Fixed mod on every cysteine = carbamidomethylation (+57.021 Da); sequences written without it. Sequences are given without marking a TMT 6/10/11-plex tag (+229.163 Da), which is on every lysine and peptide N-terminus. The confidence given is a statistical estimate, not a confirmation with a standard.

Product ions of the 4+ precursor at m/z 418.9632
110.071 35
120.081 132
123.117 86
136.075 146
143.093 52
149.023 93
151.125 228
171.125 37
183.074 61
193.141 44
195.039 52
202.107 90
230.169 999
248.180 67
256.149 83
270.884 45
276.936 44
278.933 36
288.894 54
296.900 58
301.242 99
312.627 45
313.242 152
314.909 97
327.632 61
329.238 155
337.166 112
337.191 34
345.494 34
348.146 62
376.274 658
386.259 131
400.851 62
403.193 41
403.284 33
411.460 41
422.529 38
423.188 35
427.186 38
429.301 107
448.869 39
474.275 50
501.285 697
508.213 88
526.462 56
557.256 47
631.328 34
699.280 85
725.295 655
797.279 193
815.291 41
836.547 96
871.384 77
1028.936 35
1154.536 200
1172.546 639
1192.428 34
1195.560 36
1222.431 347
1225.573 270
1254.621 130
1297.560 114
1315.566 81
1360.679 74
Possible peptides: no reliable match
Observed mass: 1671.824 Da

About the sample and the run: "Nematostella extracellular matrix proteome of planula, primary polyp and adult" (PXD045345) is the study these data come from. Species sampled: Nematostella vectensis. The proteins were cleaved with trypsin. Tandem mass spectra were obtained on Q Exactive.